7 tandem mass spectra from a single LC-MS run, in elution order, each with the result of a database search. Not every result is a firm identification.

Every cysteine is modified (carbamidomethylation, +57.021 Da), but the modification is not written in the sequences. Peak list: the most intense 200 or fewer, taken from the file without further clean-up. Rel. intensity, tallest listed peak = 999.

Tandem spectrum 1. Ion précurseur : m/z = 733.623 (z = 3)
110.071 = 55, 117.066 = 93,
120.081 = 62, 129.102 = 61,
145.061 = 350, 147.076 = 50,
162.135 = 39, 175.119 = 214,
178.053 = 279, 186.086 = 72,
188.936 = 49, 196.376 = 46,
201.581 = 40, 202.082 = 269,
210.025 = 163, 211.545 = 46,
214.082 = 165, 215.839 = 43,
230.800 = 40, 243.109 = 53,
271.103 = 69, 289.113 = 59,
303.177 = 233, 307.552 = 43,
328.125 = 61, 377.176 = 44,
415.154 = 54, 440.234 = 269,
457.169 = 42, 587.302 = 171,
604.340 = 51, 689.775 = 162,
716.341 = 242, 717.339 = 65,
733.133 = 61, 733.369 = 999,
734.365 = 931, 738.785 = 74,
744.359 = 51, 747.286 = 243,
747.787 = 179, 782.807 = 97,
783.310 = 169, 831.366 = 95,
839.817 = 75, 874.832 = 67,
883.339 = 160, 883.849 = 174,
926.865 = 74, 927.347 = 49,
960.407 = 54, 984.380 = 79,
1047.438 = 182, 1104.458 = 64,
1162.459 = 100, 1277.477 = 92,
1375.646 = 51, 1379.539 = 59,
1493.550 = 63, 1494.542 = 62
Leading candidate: SGSGGSSNADTDDSEDEFHQR at M+1 [99%]
Backbone bonds with an ion: 18 of 20
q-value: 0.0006
From protein: Coactosin (DDB_G0295683, B0G198)
Species: Dictyostelium discoideum
Order taken from the database: S1-G2, S3-G4
Fragment matches: 110.071 (imm(H)); 117.066 (a2); 120.081 (imm(F)); 145.061 (b2); 175.119 (y1); 186.086 (NA internal); 202.082 (SN internal); 214.082 (b3-H2O); 271.103 (b4-H2O); 289.113 (b4); 303.177 (y2); 328.125 (b5-H2O); 415.154 (b6-H2O); 440.234 (y3); 587.302 (y4); 689.775 (y11^2); 716.341 (y5); 717.339 (y5+i); 738.785 (y12-NH3^2); 747.286 (y12^2); 747.787 (y12^2+i); 782.807 (y13^2); 783.310 (y13^2+i); 831.366 (y6); 839.817 (y14^2); 874.832 (y15-NH3^2); 883.339 (y15^2); 883.849 (y15^2+i); 926.865 (y16^2); 960.407 (y7); 1047.438 (y8); 1162.459 (y9); 1277.477 (y10); 1493.550 (y12); 1494.542 (y12+i)

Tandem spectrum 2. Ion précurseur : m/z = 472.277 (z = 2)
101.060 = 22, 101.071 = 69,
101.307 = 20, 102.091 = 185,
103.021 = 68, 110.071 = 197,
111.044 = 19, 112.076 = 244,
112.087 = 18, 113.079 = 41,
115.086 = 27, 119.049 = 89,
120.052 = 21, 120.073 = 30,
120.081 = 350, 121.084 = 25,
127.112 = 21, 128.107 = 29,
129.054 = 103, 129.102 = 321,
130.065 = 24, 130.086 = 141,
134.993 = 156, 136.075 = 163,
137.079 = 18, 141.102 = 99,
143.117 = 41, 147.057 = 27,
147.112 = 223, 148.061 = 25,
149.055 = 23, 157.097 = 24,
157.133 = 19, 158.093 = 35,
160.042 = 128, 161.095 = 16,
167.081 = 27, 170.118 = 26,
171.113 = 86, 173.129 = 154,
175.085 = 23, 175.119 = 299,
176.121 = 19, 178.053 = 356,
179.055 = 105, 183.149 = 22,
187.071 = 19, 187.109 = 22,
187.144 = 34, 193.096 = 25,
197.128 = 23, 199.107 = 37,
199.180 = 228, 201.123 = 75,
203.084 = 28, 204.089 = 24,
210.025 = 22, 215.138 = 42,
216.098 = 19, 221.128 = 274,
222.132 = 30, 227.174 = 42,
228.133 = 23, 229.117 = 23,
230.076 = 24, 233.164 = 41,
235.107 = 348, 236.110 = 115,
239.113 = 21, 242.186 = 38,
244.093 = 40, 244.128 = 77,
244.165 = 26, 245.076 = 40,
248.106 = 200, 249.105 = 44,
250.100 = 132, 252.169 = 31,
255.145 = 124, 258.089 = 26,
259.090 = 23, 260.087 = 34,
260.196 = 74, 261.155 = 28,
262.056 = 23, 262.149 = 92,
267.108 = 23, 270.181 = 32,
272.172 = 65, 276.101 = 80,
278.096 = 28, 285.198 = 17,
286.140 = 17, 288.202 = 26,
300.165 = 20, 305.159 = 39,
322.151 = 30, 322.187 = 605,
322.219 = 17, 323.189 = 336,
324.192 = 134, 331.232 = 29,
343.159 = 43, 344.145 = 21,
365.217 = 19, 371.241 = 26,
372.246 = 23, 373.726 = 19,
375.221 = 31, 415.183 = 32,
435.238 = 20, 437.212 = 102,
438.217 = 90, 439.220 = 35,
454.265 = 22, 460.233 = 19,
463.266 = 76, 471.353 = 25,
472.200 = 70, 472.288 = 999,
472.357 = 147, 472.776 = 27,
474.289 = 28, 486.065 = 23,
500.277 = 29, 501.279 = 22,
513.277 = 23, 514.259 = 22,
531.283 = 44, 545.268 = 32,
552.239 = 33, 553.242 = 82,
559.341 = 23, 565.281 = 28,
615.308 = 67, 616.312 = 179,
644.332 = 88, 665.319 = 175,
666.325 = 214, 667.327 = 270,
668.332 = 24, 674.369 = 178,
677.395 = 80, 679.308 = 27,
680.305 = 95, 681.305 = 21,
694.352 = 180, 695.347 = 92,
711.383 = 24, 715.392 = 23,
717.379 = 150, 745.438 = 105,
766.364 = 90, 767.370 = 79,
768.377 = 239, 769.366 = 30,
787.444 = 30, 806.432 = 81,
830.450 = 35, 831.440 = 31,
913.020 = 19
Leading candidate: LLQDVDIK [85%]
Backbone bonds with an ion: 6 of 7
Order taken from the database: Q3-D4
Fragment matches: 101.071 (imm(Q)); 129.102 (y1-H2O); 130.086 (y1-NH3); 147.112 (y1); 199.180 (a2); 227.174 (b2); 242.186 (y2-H2O); 260.196 (y2); 375.221 (y3); 463.266 (p-H2O^2); 474.289 (y4); 667.327 (b6-NH3); 668.332 (b6-NH3+i); 717.379 (y6); 830.450 (y7)

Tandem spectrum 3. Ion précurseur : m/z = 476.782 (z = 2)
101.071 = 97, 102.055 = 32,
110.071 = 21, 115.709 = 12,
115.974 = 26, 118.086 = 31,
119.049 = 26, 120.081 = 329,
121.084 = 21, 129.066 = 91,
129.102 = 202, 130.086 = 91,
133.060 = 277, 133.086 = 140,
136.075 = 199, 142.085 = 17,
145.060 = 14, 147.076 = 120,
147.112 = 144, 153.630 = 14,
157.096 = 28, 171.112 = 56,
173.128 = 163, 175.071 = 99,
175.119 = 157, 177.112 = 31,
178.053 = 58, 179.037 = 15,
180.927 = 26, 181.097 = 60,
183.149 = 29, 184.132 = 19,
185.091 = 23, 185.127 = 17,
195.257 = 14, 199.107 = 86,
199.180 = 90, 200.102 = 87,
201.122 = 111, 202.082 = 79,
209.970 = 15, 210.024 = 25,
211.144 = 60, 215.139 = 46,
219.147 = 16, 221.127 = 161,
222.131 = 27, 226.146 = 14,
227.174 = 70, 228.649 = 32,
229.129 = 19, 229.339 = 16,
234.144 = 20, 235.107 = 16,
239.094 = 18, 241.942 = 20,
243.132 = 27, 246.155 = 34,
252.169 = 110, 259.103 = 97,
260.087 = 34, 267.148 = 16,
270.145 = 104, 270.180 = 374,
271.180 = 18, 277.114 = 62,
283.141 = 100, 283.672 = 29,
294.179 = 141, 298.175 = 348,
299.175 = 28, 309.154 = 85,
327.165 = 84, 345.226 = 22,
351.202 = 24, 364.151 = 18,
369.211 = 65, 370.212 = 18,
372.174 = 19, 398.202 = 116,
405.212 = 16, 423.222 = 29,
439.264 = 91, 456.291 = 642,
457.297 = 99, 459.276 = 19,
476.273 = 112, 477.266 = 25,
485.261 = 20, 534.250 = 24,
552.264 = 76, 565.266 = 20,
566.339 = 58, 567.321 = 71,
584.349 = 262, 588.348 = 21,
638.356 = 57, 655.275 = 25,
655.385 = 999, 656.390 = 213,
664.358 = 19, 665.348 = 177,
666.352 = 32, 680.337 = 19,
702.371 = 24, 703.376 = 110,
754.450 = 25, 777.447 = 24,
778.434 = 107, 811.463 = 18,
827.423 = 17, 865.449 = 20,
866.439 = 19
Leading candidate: (fo)-IGVAQPIAR [90%]
Backbone bonds with an ion: 7 of 8
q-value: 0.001
From protein: EGF-like domain-containing protein (DDB_G0270488, Q55E77)
Species: Dictyostelium discoideum
Order taken from the database: P6-I7
Fragment matches: 101.071 (imm(Q)); 129.102 (GV-CO internal); 142.085 (b1); 157.096 (GV internal); 171.112 (a2); 175.119 (y1); 181.097 (b2-H2O); 183.149 (PI-CO internal); 185.127 (IA internal); 199.107 (b2); 200.102 (AQ internal); 211.144 (PI internal); 228.649 (y4^2); 229.129 (y2-NH3); 246.155 (y2); 270.180 (a3); 271.180 (a3+i); 298.175 (b3); 299.175 (b3+i); 351.202 (b4-H2O); 369.211 (b4); 370.212 (b4+i); 439.264 (y4-NH3); 456.291 (y4); 457.297 (y4+i); 567.321 (y5-NH3); 584.349 (y5); 638.356 (y6-NH3); 655.385 (y6); 656.390 (y6+i); 754.450 (y7); 778.434 (b8)

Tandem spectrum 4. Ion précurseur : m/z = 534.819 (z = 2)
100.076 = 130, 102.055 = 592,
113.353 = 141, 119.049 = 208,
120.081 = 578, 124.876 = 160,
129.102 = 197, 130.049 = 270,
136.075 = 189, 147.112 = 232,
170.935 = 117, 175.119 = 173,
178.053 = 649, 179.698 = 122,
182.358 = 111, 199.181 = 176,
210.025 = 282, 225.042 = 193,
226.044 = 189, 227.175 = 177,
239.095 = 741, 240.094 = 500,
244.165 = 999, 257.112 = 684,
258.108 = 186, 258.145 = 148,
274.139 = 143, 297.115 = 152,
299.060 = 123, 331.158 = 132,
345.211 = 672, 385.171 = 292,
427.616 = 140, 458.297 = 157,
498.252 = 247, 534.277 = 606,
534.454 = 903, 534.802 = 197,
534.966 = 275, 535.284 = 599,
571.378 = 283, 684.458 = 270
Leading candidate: (fo)-VEQIIITPK [90%]
Backbone bonds with an ion: 7 of 8
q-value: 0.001
From protein: NPC1 protein (npcA, Q9TVK6)
Species: Dictyostelium discoideum
Order taken from the database: V1-E2
Fragment matches: 100.076 (a1); 102.055 (imm(E)); 129.102 (y1-H2O); 147.112 (y1); 244.165 (y2); 257.112 (b2); 345.211 (y3); 385.171 (b3); 458.297 (y4); 498.252 (b4); 571.378 (y5); 684.458 (y6)

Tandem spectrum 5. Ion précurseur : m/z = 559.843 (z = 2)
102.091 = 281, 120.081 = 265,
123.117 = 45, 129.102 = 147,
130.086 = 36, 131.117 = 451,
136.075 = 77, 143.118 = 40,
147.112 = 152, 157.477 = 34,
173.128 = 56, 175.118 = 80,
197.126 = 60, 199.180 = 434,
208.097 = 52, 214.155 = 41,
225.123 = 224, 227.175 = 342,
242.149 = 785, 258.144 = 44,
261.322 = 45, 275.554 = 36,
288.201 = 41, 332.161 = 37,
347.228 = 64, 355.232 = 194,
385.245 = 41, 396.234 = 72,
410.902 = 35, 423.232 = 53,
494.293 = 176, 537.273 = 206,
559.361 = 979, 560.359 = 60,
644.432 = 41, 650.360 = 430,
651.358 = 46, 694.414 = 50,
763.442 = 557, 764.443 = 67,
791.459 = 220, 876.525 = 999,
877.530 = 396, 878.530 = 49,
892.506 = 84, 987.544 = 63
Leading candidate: LQLLLNTFR at M+1 [99%]
Backbone bonds with an ion: 6 of 8
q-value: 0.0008
From protein: Midasin (mdn1, Q869L3)
Species: Dictyostelium discoideum
Order taken from the database: L1-Q2, T7-F8
Fragment matches: 120.081 (imm(F)); 175.118 (y1); 199.180 (LL-CO internal); 214.155 (a2); 225.123 (b2-NH3); 227.175 (LL internal); 242.149 (b2); 355.232 (b3); 423.232 (y3); 537.273 (y4); 650.360 (y5); 651.358 (y5+i); 763.442 (y6); 764.443 (y6+i); 876.525 (y7); 877.530 (y7+i); 878.530 (y7+2i)

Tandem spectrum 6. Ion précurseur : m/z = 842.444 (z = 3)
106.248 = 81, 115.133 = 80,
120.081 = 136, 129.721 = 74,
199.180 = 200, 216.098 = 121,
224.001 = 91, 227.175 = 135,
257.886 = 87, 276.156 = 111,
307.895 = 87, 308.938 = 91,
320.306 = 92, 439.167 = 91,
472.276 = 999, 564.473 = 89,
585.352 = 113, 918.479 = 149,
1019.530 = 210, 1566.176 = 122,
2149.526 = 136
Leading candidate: ILESNSLFVSQSSLTGEFLPVEK at M+1 [90%]
Backbone bonds with an ion: 6 of 22
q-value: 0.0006
From protein: Magnesium-transporting ATPase, P-type 1 (DDB_G0268810, Q55EN7)
Species: Dictyostelium discoideum
Order taken from the database: E3-L14, G16-F18, P20-V21, E22-K23
Fragment matches: 120.081 (imm(F)); 199.180 (a2); 216.098 (SQ internal); 227.175 (b2); 276.156 (y2); 472.276 (y4); 585.352 (y5); 918.479 (y8); 1019.530 (y9)

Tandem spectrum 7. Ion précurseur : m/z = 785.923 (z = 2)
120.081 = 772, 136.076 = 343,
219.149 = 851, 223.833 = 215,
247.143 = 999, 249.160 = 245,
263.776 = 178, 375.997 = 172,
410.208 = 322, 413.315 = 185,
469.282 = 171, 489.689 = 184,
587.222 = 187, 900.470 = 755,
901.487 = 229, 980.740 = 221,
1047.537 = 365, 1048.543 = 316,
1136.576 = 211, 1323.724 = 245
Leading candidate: FVYLFPVWLEEK at M+1 [75%]
Fragment matches: 120.081 (imm(F)); 136.076 (imm(Y)); 219.149 (a2); 247.143 (b2); 410.208 (b3); 900.470 (y7); 1047.537 (y8); 1048.543 (y8+i); 1323.724 (y10)

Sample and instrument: Species listed for the study: Dictyostelium discoideum and Salmonella enterica subsp. enterica serovar Typhimurium str. 14028S. Recorded for this sample: fraction: gel slice 1. Proteins were subjected to digestion with trypsin. Run on Q Exactive, fragmented with HCD.